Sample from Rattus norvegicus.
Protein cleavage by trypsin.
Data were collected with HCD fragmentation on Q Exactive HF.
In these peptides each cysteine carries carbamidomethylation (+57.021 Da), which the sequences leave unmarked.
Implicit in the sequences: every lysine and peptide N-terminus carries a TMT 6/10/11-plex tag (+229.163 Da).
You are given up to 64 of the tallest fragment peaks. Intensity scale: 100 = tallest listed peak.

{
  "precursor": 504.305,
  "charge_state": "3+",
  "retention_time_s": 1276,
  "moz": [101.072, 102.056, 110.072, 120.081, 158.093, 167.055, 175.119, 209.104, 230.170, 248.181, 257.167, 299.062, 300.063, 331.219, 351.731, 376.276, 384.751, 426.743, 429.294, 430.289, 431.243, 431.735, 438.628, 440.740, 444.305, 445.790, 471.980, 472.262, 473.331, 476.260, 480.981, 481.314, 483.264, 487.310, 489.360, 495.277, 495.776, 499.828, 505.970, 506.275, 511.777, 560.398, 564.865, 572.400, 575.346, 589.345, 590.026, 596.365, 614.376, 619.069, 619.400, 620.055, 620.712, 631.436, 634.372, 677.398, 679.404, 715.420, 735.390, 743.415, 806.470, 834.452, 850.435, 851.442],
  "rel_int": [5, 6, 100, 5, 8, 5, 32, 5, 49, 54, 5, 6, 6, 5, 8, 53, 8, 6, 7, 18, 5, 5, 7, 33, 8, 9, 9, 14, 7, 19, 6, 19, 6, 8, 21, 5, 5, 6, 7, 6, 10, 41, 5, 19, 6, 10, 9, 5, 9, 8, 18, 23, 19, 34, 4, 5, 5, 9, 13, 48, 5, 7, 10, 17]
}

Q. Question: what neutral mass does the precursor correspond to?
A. Applying (m/z − 1.00728) × 3 yields 1509.893 Da.

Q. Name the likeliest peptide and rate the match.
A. TVPSEHAAIK
Match confidence: confident

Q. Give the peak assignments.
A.
376.28 y1 +K
489.36 y2 +I
560.40 y3 +A
631.44 y4 +A
384.75 y5 2+ +H
331.22 b1 +T
430.29 b2 +V
614.38 b4 +PS
743.42 b5 +E
440.74 b6 2+ +H
476.26 b7 2+ +A
511.78 b8 2+ +A
596.37 b4-H2O
431.74 b6-H2O 2+
715.42 a5
209.10 internal HA
102.06 immonium E
110.07 immonium H
230.17 cleaved tag

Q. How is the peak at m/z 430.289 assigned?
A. Peak at m/z 430.289, assigned b2: the first 2 residues (TV), charge 1+.

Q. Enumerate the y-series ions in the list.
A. y1, y2, y3, y4 and y5.

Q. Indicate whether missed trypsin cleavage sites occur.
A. The peptide contains none.

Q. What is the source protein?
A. Unc-79 homolog, NALCN channel complex subunit (Unc79, A0A8I5ZNV0), residues 955 to 964.